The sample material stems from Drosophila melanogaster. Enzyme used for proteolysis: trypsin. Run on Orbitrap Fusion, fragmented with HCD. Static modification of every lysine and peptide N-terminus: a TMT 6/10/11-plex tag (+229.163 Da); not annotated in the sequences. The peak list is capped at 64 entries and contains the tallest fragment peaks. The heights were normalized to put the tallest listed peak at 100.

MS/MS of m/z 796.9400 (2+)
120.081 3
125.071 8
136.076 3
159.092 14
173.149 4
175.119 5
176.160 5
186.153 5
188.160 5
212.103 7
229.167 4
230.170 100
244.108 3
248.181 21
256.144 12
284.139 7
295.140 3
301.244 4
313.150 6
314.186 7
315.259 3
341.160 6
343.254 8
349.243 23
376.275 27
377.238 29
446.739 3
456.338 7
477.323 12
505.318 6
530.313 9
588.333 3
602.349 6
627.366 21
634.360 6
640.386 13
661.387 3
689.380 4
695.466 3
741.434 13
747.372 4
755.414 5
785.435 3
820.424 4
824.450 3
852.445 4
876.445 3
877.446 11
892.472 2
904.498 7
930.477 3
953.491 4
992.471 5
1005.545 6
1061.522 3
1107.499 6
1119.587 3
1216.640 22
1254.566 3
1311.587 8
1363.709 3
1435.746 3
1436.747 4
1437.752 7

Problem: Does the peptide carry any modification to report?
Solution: Negative.

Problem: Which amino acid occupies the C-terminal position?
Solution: Lysine, K.

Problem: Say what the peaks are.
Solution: 376.275 is y1, 477.323 is y2, 640.386 is y3, 741.434 is y4, 904.498 is y5, 1005.545 is y6, 1119.587 is y7, 1216.640 is y8, 377.238 is b1, 588.333 is b3, 689.380 is b4, 852.445 is b5, 953.491 is b6, 349.243 is a1, 661.387 is a4, 824.450 is a5, 295.140 is internal PNT-H2O, 313.150 is internal PNT, 120.081 is imm. F, 136.076 is imm. Y, 230.170 is whole tag

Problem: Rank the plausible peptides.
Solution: FPNTYTYTK
Confidence: confident

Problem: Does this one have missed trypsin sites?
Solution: The peptide contains none.

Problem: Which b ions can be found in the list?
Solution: b1, b3, b4, b5 and b6.